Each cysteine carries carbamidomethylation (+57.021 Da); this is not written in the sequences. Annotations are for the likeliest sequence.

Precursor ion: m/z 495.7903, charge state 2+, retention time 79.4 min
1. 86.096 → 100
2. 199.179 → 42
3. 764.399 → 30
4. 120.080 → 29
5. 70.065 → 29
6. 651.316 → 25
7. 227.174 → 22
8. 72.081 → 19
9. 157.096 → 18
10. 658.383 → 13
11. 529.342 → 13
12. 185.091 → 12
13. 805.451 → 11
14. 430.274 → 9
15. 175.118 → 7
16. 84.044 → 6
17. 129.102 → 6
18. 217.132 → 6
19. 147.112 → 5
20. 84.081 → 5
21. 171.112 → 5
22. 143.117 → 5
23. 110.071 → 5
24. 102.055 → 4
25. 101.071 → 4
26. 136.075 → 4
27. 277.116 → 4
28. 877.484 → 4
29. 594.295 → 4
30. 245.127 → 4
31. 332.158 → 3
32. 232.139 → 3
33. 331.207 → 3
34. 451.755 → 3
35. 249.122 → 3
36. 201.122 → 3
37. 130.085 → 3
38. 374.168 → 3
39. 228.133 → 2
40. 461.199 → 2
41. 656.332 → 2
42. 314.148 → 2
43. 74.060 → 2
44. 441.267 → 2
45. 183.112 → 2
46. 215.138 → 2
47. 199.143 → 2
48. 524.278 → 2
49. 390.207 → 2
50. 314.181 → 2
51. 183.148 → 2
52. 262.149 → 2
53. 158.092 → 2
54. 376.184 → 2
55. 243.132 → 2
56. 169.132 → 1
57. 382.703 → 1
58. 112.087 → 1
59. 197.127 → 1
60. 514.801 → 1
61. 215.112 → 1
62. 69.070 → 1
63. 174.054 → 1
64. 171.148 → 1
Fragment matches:
y1 +R 175.118
y2 +S 262.149
y3 +Q 390.207
y5 +GF 594.295
y6 +G 651.316
y7 +L 764.399
y7++ 382.703
y8 +L 877.484
b2 +IL 227.174
y1-NH3 158.092
a2 199.179
LG-CO internal 143.117
LG internal 171.112
LGG internal 228.133
immonium Q-NH3 84.044
immonium L/I 86.096
immonium Q 101.071
immonium R-NH3 112.087
immonium F 120.080
Proposed sequence: ILLGGFQSR 0.99
Mods: none
Elemental formula: C45H75N13O12
Theoretical neutral mass: 989.5658 Da
Precursor mass error: +0.2 ppm
Share of listed intensity explained: 57%
Bonds covered: 7 of 8
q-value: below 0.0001
Source protein: Cell division cycle 5-like protein (CDC5L, A0A671VPG4)
Position in protein: 726-734
Measured neutral mass: 989.566 Da
Probably co-isolated: SPFEVVVGR (2+), giving b2 185.091, y2 232.139, y3 331.207, b3 332.158, y4 430.274, b4 461.199, y5 529.342, y6 658.383, y7 805.451

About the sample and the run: The sample originates from Sparus aurata. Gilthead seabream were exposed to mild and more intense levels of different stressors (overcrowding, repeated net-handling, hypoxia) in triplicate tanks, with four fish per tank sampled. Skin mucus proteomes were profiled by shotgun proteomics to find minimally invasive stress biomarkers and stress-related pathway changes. Conditions of this sample: material: skin mucus; treatment: repeated net-handling. The digestion used trypsin. Tandem mass spectra were obtained on Q Exactive.